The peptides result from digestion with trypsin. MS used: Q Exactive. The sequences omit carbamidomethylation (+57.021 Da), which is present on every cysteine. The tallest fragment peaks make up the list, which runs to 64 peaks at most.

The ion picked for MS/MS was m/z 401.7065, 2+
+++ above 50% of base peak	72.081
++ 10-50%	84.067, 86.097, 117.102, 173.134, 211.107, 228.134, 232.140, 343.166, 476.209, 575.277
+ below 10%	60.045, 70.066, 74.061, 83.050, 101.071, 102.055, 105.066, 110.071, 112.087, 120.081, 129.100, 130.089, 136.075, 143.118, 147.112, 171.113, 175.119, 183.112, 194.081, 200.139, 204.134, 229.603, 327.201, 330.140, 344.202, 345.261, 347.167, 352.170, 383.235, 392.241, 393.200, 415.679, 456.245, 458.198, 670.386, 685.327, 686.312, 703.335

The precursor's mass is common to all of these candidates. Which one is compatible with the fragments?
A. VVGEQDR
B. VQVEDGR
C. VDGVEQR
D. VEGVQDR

The answer is B. b and y ions with a match: 3 for A, 10 for B, 3 for C and 3 for D.

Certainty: very strong
Annotated peaks: 72.081 is imm(V), 101.071 is imm(Q), 102.055 is imm(E), 112.087 is imm(R-NH3), 175.119 is y1, 200.139 is a2, 211.107 is b2-NH3, 228.134 is b2, 229.603 is y4-H2O++, 232.140 is y2, 327.201 is b3, 330.140 is y3-NH3, 343.166 is y6-H2O++, 347.167 is y3, 352.170 is y6++, 456.245 is b4, 458.198 is y4-H2O, 476.209 is y4, 575.277 is y5, 685.327 is y6-H2O, 686.312 is y6-NH3, 703.335 is y6